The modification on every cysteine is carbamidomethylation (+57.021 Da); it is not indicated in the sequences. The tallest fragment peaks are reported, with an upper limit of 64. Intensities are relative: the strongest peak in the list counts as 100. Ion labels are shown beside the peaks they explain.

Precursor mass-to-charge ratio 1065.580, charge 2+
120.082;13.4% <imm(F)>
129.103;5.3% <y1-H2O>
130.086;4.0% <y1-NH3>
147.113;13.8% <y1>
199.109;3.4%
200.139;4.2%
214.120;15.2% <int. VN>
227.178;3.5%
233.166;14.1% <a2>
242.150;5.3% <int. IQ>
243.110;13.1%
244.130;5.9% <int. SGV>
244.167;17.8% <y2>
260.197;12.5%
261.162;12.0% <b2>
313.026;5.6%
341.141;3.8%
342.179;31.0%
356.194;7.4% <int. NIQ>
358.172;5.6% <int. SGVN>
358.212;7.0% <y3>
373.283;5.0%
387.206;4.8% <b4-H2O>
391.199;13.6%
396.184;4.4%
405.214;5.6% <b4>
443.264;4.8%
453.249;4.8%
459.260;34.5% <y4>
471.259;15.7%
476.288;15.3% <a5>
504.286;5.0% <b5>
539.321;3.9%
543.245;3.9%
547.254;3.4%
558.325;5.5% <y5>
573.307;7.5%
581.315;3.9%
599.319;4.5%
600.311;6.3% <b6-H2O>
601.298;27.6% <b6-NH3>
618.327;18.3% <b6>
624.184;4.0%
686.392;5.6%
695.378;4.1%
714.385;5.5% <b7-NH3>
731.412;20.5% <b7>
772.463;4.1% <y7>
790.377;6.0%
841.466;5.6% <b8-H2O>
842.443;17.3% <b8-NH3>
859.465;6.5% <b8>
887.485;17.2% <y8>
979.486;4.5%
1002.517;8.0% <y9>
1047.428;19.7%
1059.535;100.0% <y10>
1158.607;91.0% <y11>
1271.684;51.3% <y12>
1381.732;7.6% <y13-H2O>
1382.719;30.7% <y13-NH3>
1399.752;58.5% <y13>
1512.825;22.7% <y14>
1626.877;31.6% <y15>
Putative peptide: FLSGVNIQIVGDDLTVTNPK
Match probability: 99%
PTMs: none | Elemental formula: C95H156N24O31 | Monoisotopic mass: 2129.1368 Da | Source protein: Beta-enolase (ENO3, P13929) | Protein positions: 307-326 | Precursor neutral mass: 2129.145 Da | Residues the ladder does not order: F1-L2, S3-G4, L14-T15

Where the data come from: Species of origin: Homo sapiens. Fragmentation was carried out by HCD.